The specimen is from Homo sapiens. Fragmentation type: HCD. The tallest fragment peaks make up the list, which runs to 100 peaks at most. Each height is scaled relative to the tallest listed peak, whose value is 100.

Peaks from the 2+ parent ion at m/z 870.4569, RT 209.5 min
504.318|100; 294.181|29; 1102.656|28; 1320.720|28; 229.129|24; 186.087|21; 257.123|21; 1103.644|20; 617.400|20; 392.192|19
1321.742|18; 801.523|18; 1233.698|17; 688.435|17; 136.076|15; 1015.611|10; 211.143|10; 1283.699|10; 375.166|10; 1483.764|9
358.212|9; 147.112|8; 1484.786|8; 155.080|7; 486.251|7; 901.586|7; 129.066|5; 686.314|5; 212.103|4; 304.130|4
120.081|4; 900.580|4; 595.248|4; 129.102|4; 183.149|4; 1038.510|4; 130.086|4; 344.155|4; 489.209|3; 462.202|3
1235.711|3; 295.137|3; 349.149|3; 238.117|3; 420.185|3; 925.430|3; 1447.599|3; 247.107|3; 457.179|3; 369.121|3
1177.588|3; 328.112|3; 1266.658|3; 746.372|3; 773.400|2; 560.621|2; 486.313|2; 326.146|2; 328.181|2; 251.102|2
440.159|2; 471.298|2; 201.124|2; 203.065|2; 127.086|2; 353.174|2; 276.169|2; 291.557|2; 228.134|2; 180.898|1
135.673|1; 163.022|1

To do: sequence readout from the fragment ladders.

Converting the precursor at m/z 870.4569 (2+) to neutral mass gives 1738.899 Da.

In the y series, reading runs from the C-terminus and begins at water plus a proton (19.018):
y1 147.112: +128.094 = K
y2 294.181: +147.069 = F
y4 504.318: +210.137 = tentatively L/I + P, order unknown
y5 617.400: +113.082 = L/I
y6 688.435: +71.035 = A
y7 801.523: +113.088 = L/I
y8 900.580: +99.057 = V
y9 1015.611: +115.031 = D
y10 1102.656: +87.045 = S
y11 1233.698: +131.042 = M
y12 1320.720: +87.022 = S
y13 1483.764: +163.044 = Y
Subtract the last y ion from the whole peptide (MH+): 256.14 = tentatively K + Q, order unknown

Stepping through the b ions from the N-terminus, beginning from a proton (1.007):
b(n) 129.066: +128.059 = tentatively Q, or A + G, order unknown
b(n) 186.087: +57.021 = G
b(n) 257.123: +71.036 = A
b(n) 420.185: +163.062 = Y

These singly charged ions give only part of the sequence: <gap 128.059>GAYSMSDVLAL<gap 210.137>FK. Read L as L or I.

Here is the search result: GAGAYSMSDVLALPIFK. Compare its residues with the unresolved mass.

128.059 Da is GA, whose residues add up to 128.059.
210.137 Da is PI, whose residues add up to 210.137.
The peptide's calculated mass is 1738.896 Da.

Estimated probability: 0.99
Assigned peaks:
  147.112 y1
  294.181 y2
  504.318 y4
  617.400 y5
  688.435 y6
  801.523 y7
  900.580 y8
  1015.611 y9
  1102.656 y10
  1233.698 y11
  1320.720 y12
  1483.764 y13
  129.066 b2
  186.087 b3
  257.123 b4
  420.185 b5
  129.102 y1-H2O
  130.086 y1-NH3
  276.169 y2-H2O
  489.209 b6-H2O
  229.129 a4
  392.192 a5
  183.149 LP-CO internal
  203.065 SD internal
  211.143 LP internal
  251.102 YS internal
  358.212 PIF internal
  471.298 LPIF internal
  120.081 imm. F
  136.076 imm. Y